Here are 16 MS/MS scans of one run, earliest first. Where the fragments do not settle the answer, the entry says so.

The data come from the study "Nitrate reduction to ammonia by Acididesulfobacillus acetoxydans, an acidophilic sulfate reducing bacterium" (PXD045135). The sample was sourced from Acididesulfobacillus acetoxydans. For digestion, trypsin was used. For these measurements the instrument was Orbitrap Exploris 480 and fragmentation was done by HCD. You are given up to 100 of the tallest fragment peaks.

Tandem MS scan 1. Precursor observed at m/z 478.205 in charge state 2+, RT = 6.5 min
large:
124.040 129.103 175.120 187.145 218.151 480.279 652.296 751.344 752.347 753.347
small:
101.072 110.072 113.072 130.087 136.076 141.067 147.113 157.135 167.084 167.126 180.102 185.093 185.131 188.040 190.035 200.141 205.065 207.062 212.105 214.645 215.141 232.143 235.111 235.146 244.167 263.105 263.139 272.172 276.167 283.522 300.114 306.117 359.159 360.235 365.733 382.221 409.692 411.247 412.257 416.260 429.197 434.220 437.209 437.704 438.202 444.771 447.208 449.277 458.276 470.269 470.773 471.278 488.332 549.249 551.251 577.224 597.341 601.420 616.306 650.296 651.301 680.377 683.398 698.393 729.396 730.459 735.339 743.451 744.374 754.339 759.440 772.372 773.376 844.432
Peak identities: 175.120 y1, 232.143 y2, 434.220 y4, 549.249 y5, 650.296 y6, 751.344 y7, 205.065 b2, 306.117 b3, 141.067 b2-CH4SO
Leading candidate: GM(+15.99)TTDAMGR (prob. 90%)
Observed mass: 954.395 Da

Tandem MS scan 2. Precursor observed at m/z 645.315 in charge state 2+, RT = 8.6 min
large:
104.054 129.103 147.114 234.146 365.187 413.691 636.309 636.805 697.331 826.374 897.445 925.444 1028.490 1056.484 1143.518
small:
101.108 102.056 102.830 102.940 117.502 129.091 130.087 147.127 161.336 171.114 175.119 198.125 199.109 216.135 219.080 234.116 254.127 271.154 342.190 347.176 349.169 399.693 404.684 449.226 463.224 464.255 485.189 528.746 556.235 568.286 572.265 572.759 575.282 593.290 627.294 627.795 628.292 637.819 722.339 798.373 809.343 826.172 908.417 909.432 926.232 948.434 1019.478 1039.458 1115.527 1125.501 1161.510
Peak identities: 147.114 y1, 234.146 y2, 365.187 y3, 464.255 y4, 722.339 y6, 948.434 y8, 1019.478 y9, 271.154 b2, 342.190 b3, 568.286 b5, 697.331 b6, 349.169 b6^2+, 826.374 b7, 413.691 b7^2+, 925.444 b8, 463.224 b8^2+, 1056.484 b9, 528.746 b9^2+, 1143.518 b10, 572.265 b10^2+, 129.103 y1-H2O, 130.087 y1-NH3, 216.135 y2-H2O, 347.176 y3-H2O, 254.127 b2-NH3, 809.343 b7-NH3, 404.684 b7-H2O^2+, 908.417 b8-NH3, 1039.458 b9-NH3, 1125.501 b10-H2O, 798.373 a7, 897.445 a8, 1028.490 a9, 1115.527 a10, 636.309 precursor-H2O^2+, 636.805 precursor-NH3^2+, 219.080 int. MS, 485.189 int. PEEE, 101.108 Imm-K, 102.056 Imm-E, 104.054 Imm-M
Leading candidate: NRAPEEEVMSK (prob. 99%)
Observed mass: 1288.615 Da

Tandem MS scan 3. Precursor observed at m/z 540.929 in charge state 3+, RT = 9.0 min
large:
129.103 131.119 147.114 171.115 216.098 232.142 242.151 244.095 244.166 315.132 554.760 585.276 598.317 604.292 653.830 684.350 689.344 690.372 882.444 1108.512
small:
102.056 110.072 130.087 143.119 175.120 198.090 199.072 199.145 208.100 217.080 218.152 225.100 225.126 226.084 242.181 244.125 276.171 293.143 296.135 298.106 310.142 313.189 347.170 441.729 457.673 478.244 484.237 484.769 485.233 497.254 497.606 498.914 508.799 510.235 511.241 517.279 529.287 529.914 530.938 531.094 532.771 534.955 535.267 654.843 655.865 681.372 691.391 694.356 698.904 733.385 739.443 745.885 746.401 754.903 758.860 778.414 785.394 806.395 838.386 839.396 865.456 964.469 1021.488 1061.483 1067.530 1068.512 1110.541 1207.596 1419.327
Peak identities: 147.114 y1, 218.152 y2, 478.244 y4, 806.395 y7, 964.469 y9, 1021.488 y10, 511.241 y10^2+, 1108.512 y11, 554.760 y11^2+, 1207.596 y12, 604.292 y12^2+, 653.830 y13^2+, 689.344 y14^2+, 244.095 b2, 315.132 b3, 129.103 y1-H2O, 130.087 y1-NH3, 226.084 b2-H2O, 298.106 b3-NH3, 216.098 a2, 102.056 Imm-E
Leading candidate: NEAVVSGSAGRDEMAK (prob. 99%)
Observed mass: 1619.765 Da
Likely co-fragmented peptide: LQALKGQPTVTHDGR (3+), giving 175.120 y1, 232.142 y2, 242.151 b2, 313.189 b3, 347.170 y3, 585.276 y5, 684.350 y6, 785.394 y7, 1067.530 y10

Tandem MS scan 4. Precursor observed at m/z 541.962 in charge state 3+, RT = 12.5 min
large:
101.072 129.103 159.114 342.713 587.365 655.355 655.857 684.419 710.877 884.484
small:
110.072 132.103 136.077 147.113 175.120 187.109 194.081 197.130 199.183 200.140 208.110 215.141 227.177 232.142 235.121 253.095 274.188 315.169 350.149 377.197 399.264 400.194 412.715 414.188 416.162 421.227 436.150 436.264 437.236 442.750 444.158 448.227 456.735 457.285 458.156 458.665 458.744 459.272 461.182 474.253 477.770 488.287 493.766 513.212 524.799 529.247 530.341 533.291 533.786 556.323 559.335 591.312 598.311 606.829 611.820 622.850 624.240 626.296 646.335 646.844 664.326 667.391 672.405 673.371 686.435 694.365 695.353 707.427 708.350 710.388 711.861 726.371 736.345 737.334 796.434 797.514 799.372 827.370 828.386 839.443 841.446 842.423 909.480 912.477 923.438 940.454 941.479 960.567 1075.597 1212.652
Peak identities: 147.113 y1, 530.341 y4, 587.365 y5, 684.419 y6, 342.713 y6^2+, 960.567 y8, 1075.597 y9, 1212.652 y10, 606.829 y10^2+, 655.355 y11^2+, 187.109 b2, 315.169 b3, 827.370 b7, 414.188 b7^2+, 940.454 b8, 129.103 y1-H2O, 667.391 y6-NH3, 598.311 y10-NH3^2+, 646.844 y11-NH3^2+, 710.388 y12-H2O^2+, 710.877 y12-NH3^2+, 923.438 b8-NH3, 159.114 a2, 799.372 a7, 235.121 int. PH, 253.095 int. HD, 350.149 int. PHD, 513.212 int. PHDY, 626.296 int. PHDYL, 101.072 Imm-Q, 110.072 Imm-H, 136.077 Imm-Y, 655.857 y11^2+ isotope
Leading candidate: SVQPHDYLPGQVRK (prob. 99%)
Observed mass: 1622.864 Da

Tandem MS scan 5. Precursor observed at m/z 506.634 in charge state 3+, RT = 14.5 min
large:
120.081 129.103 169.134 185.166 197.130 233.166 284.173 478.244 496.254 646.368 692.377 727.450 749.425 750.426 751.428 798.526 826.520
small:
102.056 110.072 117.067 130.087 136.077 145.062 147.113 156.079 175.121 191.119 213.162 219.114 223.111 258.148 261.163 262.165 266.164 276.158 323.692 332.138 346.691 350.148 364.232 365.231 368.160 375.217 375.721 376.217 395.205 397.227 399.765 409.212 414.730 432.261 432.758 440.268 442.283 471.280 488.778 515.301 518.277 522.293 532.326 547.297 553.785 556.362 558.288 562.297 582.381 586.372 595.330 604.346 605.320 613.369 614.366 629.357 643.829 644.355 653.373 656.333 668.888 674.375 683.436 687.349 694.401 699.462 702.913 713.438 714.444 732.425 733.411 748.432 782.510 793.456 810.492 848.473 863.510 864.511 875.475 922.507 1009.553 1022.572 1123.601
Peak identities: 147.113 y1, 284.173 y2, 496.254 y4, 595.330 y5, 692.377 y6, 346.691 y6^2+, 848.473 y8, 653.373 y12^2+, 702.913 y13^2+, 213.162 b2, 727.450 b7, 364.232 b7^2+, 826.520 b8, 129.103 y1-H2O, 130.087 y1-NH3, 266.164 y2-H2O, 478.244 y4-H2O, 674.375 y6-H2O, 694.401 y13-NH3^2+, 185.166 a2, 798.526 a8, 258.148 int. TGV, 350.148 int. PDH, 409.212 int. PVPD, 110.072 Imm-H
Leading candidate: LVSRITGVPVPDHK (prob. 99%)
Observed mass: 1516.880 Da

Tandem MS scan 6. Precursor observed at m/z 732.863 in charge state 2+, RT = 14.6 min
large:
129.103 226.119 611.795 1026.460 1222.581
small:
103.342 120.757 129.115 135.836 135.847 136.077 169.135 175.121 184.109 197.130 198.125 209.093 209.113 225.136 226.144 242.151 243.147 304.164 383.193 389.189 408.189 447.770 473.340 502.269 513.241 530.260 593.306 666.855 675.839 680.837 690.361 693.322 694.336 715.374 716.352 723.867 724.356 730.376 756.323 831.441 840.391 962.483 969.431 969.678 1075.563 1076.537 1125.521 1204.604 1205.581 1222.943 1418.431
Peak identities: 175.121 y1, 304.164 y2, 530.260 y4, 693.322 y5, 840.391 y6, 969.431 y7, 1026.460 y8, 1125.521 y9, 1222.581 y10, 611.795 y10^2+, 675.839 y11^2+, 243.147 b2, 513.241 y4-NH3, 225.136 b2-H2O, 226.119 b2-NH3, 723.867 precursor-H2O^2+, 724.356 precursor-NH3^2+, 169.135 int. PV-CO, 197.130 int. PV, 383.193 int. PVGE, 129.115 Imm-R, 136.077 Imm-Y
Leading candidate: NKPVGEFYPEER (prob. 99%)
Observed mass: 1463.711 Da

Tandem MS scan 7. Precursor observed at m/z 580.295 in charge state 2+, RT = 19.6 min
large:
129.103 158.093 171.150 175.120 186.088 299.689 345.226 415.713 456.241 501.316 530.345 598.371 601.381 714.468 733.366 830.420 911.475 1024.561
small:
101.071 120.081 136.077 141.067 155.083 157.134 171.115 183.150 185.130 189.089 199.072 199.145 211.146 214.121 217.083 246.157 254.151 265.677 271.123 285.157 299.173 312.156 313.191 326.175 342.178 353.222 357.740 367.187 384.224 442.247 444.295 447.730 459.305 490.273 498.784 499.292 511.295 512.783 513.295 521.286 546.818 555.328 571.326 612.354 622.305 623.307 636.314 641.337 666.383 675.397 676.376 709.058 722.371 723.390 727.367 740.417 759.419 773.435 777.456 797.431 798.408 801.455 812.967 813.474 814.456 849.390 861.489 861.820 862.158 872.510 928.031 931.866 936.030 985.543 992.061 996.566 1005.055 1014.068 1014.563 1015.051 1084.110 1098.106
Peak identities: 175.120 y1, 246.157 y2, 521.286 y4, 636.314 y5, 733.366 y6, 367.187 y6^2+, 830.420 y7, 415.713 y7^2+, 217.083 b2, 158.093 y1-NH3, 199.072 b2-H2O, 312.156 b3-H2O, 189.089 a2, 101.071 Imm-Q, 120.081 Imm-F
Leading candidate: DTLPPDFQAR (prob. 99%)
Observed mass: 1158.575 Da
Likely co-fragmented peptide: IAGRQDVGNLLAAGVKR (3+), giving 185.130 b2, 459.305 y4, 530.345 y5, 601.381 y6, 641.337 b6, 714.468 y7, 797.431 b8, 911.475 b9, 1024.561 b10

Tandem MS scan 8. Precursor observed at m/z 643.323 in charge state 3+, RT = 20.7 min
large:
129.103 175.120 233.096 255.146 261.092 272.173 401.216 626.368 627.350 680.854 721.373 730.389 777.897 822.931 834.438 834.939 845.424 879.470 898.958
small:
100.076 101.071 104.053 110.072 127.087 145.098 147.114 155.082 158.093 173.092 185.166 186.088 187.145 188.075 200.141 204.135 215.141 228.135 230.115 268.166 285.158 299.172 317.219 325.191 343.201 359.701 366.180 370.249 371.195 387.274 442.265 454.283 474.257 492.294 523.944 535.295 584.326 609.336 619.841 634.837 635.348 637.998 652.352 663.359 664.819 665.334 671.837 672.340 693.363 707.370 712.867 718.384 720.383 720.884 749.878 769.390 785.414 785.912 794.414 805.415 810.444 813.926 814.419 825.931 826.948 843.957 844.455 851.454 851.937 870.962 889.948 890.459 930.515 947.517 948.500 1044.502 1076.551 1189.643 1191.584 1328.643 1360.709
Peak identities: 175.120 y1, 492.294 y4, 718.384 y6, 359.701 y6^2+, 584.326 y10^2+, 619.841 y11^2+, 663.359 y12^2+, 720.383 y13^2+, 777.897 y14^2+, 834.438 y15^2+, 898.958 y16^2+, 261.092 b2, 158.093 y1-NH3, 769.390 y14-NH3^2+, 825.931 y15-NH3^2+, 889.948 y16-H2O^2+, 233.096 a2, 228.135 int. AVG, 104.053 Imm-M, 110.072 Imm-H, 720.884 y13^2+ isotope, 834.939 y15^2+ isotope
Leading candidate: MEIDNSAVGRHPEFGIR (prob. 99%)
Observed mass: 1926.947 Da
Likely co-fragmented peptide: ATIGQVGNLEHENIHLGK (3+), giving 147.114 y1, 173.092 b2, 204.135 y2, 317.219 y3, 343.201 b4, 454.283 y4, 627.350 b7, 947.517 y8, 1076.551 y9, 1189.643 y10, 1360.709 y12

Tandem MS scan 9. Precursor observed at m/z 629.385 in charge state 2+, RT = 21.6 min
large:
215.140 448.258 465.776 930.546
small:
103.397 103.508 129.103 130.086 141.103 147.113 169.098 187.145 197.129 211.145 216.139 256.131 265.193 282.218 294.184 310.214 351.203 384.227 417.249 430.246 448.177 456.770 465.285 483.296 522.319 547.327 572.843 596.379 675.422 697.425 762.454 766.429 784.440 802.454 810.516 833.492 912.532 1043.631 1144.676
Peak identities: 147.113 y1, 294.184 y2, 351.203 y3, 448.258 y4, 547.327 y5, 675.422 y6, 762.454 y7, 833.492 y8, 417.249 y8^2+, 930.546 y9, 465.776 y9^2+, 1043.631 y10, 522.319 y10^2+, 1144.676 y11, 572.843 y11^2+, 215.140 b2, 810.516 b8, 129.103 y1-H2O, 130.086 y1-NH3, 430.246 y4-H2O, 912.532 y9-H2O, 456.770 y9-H2O^2+, 197.129 b2-H2O, 310.214 b3-H2O, 187.145 a2, 141.103 int. PA-CO, 169.098 int. PA, 211.145 int. IP, 256.131 int. PAS, 384.227 int. PASK, 483.296 int. PASKV
Leading candidate: ITIPASKVPGFK (prob. 99%)
Observed mass: 1256.755 Da

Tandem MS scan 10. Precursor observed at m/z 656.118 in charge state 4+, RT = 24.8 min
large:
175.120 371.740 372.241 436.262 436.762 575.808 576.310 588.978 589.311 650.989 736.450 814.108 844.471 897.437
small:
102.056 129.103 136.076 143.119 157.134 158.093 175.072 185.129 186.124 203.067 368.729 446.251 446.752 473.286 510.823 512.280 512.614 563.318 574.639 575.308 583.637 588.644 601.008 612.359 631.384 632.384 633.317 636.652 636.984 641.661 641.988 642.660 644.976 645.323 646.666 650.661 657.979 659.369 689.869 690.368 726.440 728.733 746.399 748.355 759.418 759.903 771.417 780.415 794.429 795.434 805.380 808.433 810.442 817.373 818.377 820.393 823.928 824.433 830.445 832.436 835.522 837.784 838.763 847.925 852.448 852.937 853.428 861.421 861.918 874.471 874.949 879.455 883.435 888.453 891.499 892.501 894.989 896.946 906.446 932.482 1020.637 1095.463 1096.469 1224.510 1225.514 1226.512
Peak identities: 631.384 y6, 794.429 y7, 891.499 y8, 446.251 y8^2+, 759.418 y15^2+, 844.471 y17^2+, 563.318 y17^3+, 129.103 y1-H2O, 874.471 y8-NH3, 136.076 Imm-Y
Leading candidate: KVGGQTISYGLKDGGVGIPYTAQAIK (prob. 60%)
Observed mass: 2620.443 Da
Likely co-fragmented peptide: SDTERIDYDEIRNLAR (3+), giving 175.120 y1, 203.067 b2, 473.286 y4, 817.373 b7, 1095.463 b9, 1224.510 b10

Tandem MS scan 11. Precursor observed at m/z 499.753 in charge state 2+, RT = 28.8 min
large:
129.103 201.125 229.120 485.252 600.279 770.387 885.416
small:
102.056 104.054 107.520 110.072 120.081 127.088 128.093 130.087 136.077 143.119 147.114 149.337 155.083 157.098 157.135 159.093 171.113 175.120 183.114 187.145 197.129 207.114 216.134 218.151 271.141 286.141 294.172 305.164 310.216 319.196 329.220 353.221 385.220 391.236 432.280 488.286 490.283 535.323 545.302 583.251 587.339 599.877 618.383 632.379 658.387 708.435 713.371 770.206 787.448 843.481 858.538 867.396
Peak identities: 175.120 y1, 485.252 y3, 600.279 y4, 713.371 y5, 770.387 y6, 885.416 y7, 229.120 b2, 286.141 b3, 305.164 y2-NH3, 583.251 y4-NH3, 867.396 y7-H2O, 201.125 a2, 143.119 int. GL-CO, 171.113 int. GL, 120.081 Imm-F, 136.077 Imm-Y
Leading candidate: IDGLDYFR (prob. 99%)
Observed mass: 997.491 Da

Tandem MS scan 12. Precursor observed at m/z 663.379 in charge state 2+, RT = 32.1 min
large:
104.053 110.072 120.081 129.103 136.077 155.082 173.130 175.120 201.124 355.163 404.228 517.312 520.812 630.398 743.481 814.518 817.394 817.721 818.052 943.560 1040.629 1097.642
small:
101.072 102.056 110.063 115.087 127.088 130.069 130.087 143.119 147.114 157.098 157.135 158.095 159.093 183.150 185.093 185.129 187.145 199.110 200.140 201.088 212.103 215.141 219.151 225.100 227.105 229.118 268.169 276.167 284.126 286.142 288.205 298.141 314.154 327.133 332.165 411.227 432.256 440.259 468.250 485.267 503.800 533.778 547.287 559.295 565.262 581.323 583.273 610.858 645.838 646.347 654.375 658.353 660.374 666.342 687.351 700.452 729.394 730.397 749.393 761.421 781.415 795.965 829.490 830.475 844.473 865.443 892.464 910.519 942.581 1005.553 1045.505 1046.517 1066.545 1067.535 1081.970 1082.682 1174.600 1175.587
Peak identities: 175.120 y1, 276.167 y2, 404.228 y3, 517.312 y4, 630.398 y5, 743.481 y6, 814.518 y7, 943.560 y8, 520.812 y9^2+, 1097.642 y10, 229.118 b2, 286.142 b3, 583.273 b6, 158.095 y1-NH3, 565.262 b6-H2O, 201.124 a2, 654.375 precursor-H2O^2+, 268.169 int. LGP, 284.126 int. GPE, 298.141 int. PEA, 355.163 int. GPEA, 411.227 int. PEAI, 101.072 Imm-Q, 102.056 Imm-E
Leading candidate: DLGPEAIILQTR (prob. 99%)
Observed mass: 1324.743 Da

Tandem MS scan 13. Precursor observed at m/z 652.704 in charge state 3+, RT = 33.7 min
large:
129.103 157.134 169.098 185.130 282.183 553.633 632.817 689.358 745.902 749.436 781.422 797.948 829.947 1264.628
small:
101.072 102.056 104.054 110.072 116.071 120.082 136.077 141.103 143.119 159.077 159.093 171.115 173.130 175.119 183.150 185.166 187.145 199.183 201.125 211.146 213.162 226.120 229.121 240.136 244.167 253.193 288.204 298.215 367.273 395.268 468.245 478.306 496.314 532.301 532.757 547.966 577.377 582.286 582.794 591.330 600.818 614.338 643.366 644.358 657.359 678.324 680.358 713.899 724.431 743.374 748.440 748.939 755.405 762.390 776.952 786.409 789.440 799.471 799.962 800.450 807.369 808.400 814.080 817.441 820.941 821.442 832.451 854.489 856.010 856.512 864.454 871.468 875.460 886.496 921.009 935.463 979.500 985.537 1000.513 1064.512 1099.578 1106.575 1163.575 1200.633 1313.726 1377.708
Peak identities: 175.119 y1, 288.204 y2, 678.324 y5, 807.369 y6, 935.463 y7, 1064.512 y8, 532.757 y8^2+, 1163.575 y9, 582.286 y9^2+, 1264.628 y10, 632.817 y10^2+, 1377.708 y11, 689.358 y11^2+, 745.902 y12^2+, 781.422 y13^2+, 829.947 y14^2+, 553.633 y14^3+, 886.496 y15^2+, 591.330 y15^3+, 185.130 b2, 298.215 b3, 395.268 b4, 743.374 y6-CH4SO, 871.468 y7-CH4SO, 1000.513 y8-CH4SO, 1099.578 y9-CH4SO, 1200.633 y10-CH4SO, 600.818 y10-CH4SO^2+, 657.359 y11-CH4SO^2+, 680.358 y11-H2O^2+, 713.899 y12-CH4SO^2+, 797.948 y14-CH4SO^2+, 820.941 y14-H2O^2+, 821.442 y14-NH3^2+, 854.489 y15-CH4SO^2+, 157.134 a2, 367.273 a4, 141.103 int. PA-CO, 169.098 int. PA, 173.130 int. TV-CO, 183.150 int. LP-CO, 201.125 int. TV, 211.146 int. LP, 229.121 int. VE, 282.183 int. LPA, 496.314 int. PALIT, 102.056 Imm-E, 104.054 Imm-M
Leading candidate: ALLPALITVEKEM(+15.99)NELR (prob. 99%)
Observed mass: 1955.090 Da

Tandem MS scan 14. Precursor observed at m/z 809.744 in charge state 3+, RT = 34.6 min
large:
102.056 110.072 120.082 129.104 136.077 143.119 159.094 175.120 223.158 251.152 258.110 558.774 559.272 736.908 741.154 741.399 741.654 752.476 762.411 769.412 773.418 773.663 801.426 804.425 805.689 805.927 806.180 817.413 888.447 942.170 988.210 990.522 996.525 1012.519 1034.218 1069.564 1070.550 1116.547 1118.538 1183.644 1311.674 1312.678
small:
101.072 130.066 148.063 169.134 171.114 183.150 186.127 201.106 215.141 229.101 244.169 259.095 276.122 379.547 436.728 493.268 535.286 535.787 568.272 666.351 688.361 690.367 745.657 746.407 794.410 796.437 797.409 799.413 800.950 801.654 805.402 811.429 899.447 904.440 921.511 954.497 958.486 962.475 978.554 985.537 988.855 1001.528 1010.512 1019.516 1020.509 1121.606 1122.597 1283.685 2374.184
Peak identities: 175.120 y1, 688.361 y6, 817.413 y7, 888.447 y8, 1116.547 y10, 558.774 y10^2+, 899.447 b7, 1012.519 b8, 1069.564 b9, 535.286 b9^2+, 1311.674 b11, 799.413 y7-H2O, 797.409 b14-NH3^2+, 1118.538 b20-NH3^2+, 215.141 a2, 1283.685 a11, 102.056 Imm-E, 159.094 Imm-W, 535.787 b9^2+ isotope, 559.272 y10^2+ isotope, 1312.678 b11 isotope
Leading candidate: IEARENWLGLEPMAEEEALAR (prob. 90%)
Observed mass: 2426.210 Da

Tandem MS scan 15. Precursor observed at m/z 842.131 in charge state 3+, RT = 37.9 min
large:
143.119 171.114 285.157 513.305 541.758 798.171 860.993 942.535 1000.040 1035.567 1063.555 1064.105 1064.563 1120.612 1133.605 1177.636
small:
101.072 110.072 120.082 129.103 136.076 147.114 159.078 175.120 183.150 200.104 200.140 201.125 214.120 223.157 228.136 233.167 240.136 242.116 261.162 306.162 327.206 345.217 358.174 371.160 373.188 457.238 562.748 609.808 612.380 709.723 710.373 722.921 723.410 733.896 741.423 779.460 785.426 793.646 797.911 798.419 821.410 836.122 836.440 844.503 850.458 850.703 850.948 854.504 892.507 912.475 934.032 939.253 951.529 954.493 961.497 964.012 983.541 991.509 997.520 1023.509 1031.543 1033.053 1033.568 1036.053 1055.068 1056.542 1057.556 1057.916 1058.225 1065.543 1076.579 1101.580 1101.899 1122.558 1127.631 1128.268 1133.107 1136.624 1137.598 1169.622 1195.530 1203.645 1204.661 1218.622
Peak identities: 175.120 y1, 844.503 y7, 1203.645 y10, 722.921 y12^2+, 779.460 y13^2+, 860.993 y14^2+, 942.535 y15^2+, 1000.040 y16^2+, 1035.567 y17^2+, 1120.612 y19^2+, 1177.636 y20^2+, 785.426 y20^3+, 171.114 b2, 285.157 b3, 1055.068 y18-H2O^2+, 143.119 a2, 836.122 precursor-H2O^3+, 327.206 int. VNL, 120.082 Imm-F, 136.076 Imm-Y
Leading candidate: AVNLGADYYILKPFDLETLGRR (prob. 99%)
Observed mass: 2523.371 Da
Likely co-fragmented peptide: QGNKLVLTVGKSHPVELTPSEGIEIEVPAPTK (4+), giving 147.114 y1, 345.217 y3, 513.305 y5, 741.423 y7, 854.504 y8, 983.541 y9

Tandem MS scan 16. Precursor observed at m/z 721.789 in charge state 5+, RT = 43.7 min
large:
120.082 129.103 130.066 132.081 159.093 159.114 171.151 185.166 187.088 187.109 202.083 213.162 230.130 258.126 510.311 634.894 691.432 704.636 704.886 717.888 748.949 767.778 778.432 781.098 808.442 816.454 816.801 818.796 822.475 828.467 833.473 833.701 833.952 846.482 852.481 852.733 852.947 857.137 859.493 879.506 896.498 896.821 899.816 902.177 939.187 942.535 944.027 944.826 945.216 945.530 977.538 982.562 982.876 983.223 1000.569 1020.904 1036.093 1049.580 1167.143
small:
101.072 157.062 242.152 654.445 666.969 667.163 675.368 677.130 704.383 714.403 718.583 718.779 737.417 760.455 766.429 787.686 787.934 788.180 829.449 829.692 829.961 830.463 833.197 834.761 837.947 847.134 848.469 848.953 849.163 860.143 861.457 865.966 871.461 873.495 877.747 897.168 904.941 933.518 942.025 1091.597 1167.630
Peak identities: 654.445 y5, 634.894 y11^2+, 691.432 y12^2+, 748.949 y13^2+, 822.475 y14^2+, 879.506 y15^2+, 944.027 y16^2+, 1000.569 y17^2+, 1036.093 y18^2+, 816.454 y21^3+, 859.493 y22^3+, 902.177 y23^3+, 982.562 y25^3+, 1049.580 y27^3+, 258.126 b2, 230.130 a2, 101.072 Imm-Q, 120.082 Imm-F, 159.093 Imm-W
Leading candidate: AWSNSNLQQEFTKAIENFDIGKTNTIPLIRR (prob. 99%)
Observed mass: 3603.909 Da